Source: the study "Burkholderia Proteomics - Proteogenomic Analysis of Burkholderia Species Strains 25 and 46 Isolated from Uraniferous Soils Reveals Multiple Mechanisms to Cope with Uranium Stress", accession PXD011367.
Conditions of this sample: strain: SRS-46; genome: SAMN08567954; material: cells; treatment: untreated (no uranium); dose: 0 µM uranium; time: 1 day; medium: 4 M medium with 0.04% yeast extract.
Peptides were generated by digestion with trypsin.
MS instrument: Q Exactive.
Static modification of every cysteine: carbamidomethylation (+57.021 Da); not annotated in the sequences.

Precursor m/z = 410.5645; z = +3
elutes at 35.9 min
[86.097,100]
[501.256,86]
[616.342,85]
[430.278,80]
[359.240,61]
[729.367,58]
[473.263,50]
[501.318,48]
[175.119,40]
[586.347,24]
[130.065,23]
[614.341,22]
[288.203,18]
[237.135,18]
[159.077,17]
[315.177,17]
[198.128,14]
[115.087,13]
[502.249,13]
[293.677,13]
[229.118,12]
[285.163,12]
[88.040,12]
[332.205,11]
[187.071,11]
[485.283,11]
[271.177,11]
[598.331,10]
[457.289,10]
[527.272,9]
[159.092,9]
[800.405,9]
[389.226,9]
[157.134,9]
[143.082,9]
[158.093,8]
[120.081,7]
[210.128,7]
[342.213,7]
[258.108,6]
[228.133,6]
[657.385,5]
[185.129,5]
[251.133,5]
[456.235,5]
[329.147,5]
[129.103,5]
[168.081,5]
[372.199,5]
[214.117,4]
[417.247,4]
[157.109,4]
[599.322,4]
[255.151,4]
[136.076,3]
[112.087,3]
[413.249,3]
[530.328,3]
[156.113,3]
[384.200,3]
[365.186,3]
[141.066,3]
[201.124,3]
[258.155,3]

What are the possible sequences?
- RTGWLDAAALR (99%)

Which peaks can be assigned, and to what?
86.097,imm L/I
88.040,imm D
112.087,imm R-NH3
115.087,internal AA-CO
141.066,internal TG-H2O
143.082,internal AA
157.109,y1-H2O
157.134,internal AL-CO
158.093,b3 2+
159.077,internal TG
159.092,imm W
175.119,y1
185.129,internal AL
187.071,internal DA
201.124,internal LD-CO
214.117,internal AAA
229.118,internal LD
251.133,b4 2+
258.108,internal DAA
258.155,b2
271.177,y2-NH3
288.203,y2
315.177,b3
329.147,internal DAAA
342.213,y3-NH3
359.240,y3
365.186,b6 2+
413.249,y4-NH3
430.278,y4
473.263,a4
501.256,b4
501.318,y5
586.347,a5
598.331,y6-H2O
614.341,b5
616.342,y6
729.367,b6
800.405,b7